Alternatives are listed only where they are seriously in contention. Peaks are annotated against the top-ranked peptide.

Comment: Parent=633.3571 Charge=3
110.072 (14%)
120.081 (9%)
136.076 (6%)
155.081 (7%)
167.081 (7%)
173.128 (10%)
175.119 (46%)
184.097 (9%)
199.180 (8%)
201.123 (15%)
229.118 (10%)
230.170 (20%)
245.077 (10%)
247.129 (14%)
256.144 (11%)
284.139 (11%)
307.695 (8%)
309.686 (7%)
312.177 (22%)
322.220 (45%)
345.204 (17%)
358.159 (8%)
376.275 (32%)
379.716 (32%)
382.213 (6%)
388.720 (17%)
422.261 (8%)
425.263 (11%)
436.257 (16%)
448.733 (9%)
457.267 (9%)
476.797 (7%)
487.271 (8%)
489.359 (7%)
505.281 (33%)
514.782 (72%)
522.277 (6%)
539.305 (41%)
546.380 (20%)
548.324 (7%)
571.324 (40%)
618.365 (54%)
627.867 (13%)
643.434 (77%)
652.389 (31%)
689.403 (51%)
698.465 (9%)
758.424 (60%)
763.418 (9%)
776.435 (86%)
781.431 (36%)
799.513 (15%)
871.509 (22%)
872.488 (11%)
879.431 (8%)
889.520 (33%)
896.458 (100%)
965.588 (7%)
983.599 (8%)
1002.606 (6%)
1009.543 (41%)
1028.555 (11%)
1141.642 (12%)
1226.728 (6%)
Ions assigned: y(1) 175.119; y(2) 312.177; y(3) 425.263; y(4) 539.305; y(5) 652.389; y(6) 781.431; y(7) 896.458; y(7)²⁺ 448.733; y(8) 1009.543; b(3) 505.281; b(4) 618.365; b(5) 689.403; b(6) 776.435; b(7) 889.520; b(8) 1002.606; y(4)-NH3 522.277; y(6)-H2O 763.418; y(6)-H2O²⁺ 382.213; y(7)-NH3 879.431; b(3)-H2O 487.271; b(6)-H2O 758.424; b(7)-H2O 871.509; internal SL-CO 173.128; internal SL 201.123; internal ID 229.118; internal DE 245.077; internal IDE 358.159; imm(H) 110.072; tag ion 230.170
Candidates: {"(tmt)-STSLASLIDEINLHR": "almost certain"}
PTMs: a TMT 6/10/11-plex tag on the N-terminus
Calculated monoisotopic mass: 1897.0472 Da
Matched intensity: 58%
Backbone bonds with an ion: 12 of 14
Observed mass: 1897.049 Da
Residues the ladder does not order: S1-S3

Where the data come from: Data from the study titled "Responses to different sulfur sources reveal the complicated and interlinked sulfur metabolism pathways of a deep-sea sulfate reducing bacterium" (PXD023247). Taxonomy: Oceanidesulfovibrio marinus. The sample: run type: fraction series; strain: CS1; material: cells. The enzyme used for digestion was trypsin. Which instrument and fragmentation? Q Exactive Plus and HCD.